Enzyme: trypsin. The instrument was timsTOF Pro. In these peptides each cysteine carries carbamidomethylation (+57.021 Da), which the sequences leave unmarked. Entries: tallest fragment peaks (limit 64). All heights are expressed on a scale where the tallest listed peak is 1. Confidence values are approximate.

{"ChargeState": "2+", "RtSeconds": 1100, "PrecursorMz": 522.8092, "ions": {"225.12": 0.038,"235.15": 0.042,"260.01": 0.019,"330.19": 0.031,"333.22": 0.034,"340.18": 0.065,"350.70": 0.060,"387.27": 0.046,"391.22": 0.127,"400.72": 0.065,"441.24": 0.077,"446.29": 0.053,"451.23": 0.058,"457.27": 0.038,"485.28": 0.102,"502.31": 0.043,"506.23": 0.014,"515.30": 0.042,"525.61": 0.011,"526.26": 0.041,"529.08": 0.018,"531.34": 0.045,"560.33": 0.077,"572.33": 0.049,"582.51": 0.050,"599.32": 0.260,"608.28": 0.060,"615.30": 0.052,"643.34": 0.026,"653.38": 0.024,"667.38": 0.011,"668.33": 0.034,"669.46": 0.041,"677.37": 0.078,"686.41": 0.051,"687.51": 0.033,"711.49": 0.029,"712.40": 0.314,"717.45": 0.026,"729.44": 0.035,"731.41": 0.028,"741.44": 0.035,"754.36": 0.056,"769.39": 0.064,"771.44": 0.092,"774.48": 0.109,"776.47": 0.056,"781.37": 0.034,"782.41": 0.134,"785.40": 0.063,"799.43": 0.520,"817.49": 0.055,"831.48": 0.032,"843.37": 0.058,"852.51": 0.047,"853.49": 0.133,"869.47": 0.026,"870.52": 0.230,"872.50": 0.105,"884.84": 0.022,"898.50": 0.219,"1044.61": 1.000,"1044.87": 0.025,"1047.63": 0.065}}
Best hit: NRTINLSVK
Chance of being right: 98%
Modifications: none; Formula: C44H81N15O14; Mass error: -4.7 ppm; Measured neutral mass: 1043.604 Da; Order not fixed by the main ion series: N1-R2, T3-I4
Matched peaks: 333.22 -> y(3); 391.22 -> b(7)-H2O 2+; 441.24 -> b(8)-NH3 2+; 446.29 -> y(4); 457.27 -> y(8)-NH3 2+; 485.28 -> b(4); 560.33 -> y(5); 599.32 -> b(5); 712.40 -> b(6); 771.44 -> a(7); 774.48 -> y(7); 782.41 -> b(7)-NH3; 799.43 -> b(7); 898.50 -> b(8); 1044.61 -> parent